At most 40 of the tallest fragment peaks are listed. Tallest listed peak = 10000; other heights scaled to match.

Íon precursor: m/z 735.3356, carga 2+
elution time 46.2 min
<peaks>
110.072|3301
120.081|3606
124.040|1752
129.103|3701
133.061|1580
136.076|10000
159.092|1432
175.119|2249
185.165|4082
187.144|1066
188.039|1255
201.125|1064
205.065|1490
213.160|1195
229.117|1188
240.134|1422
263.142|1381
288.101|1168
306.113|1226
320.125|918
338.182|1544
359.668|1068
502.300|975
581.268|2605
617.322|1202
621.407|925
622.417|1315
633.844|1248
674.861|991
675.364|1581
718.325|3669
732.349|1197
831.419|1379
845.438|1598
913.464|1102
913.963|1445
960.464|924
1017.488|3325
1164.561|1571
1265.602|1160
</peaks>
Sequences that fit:
#1 GM[Oxidation]TFGDIDDIVDR	0.99
Elemental formula: C61H96N16O24S; Calculated mass: 1468.6504 Da; Share of listed intensity explained: 30%; Bonds covered: 9 of 12; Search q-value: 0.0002; Observed mass: 1468.657 Da
Annotated peaks: 120.081 [imm(F)], 175.119 [y1], 205.065 [b2], 288.101 [b3-18], 306.113 [b3], 320.125 [internal FGD], 502.300 [y4], 617.322 [y5], 732.349 [y6], 845.438 [y7], 960.464 [y8], 1017.488 [y9], 1164.561 [y10], 1265.602 [y11]

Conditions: Proteolysis: trypsin. Spectra from Q Exactive, fragmentation method HCD.